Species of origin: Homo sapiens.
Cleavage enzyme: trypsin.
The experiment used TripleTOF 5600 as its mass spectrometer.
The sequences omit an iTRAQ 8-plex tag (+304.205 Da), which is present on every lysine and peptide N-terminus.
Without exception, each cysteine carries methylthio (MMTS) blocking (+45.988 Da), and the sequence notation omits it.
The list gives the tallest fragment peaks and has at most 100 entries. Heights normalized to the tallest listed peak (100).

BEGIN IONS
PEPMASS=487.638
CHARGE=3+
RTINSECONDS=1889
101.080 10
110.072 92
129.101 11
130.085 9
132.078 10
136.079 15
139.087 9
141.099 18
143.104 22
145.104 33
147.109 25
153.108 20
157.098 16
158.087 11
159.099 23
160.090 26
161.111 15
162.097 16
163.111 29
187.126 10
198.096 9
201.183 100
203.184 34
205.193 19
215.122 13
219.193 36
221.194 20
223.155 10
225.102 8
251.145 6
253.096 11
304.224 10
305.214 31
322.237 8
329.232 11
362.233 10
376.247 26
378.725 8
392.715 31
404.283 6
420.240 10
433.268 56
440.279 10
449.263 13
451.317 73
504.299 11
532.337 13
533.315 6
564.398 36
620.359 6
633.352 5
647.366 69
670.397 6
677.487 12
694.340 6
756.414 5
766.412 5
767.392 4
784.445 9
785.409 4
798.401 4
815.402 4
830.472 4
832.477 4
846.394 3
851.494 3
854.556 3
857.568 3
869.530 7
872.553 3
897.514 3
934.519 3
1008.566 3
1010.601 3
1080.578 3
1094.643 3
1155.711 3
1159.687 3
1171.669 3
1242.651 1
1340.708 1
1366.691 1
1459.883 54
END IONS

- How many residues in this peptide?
  7 residues long.

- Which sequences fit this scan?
  QVDHLIK
Certainty: near certain
Could also be: none found

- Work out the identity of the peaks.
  {"imm H": 110.07, "cleaved tag": 305.21, "b4++": 392.72, "b1": 433.27, "b5++": 449.26, "y1": 451.32, "b2": 532.34, "y2": 564.40, "b3": 647.37, "y3": 677.49, "b4-H2O": 766.41, "b4-NH3": 767.39, "b5": 897.51, "b6": 1010.60}

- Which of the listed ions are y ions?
  y1, y2 and y3.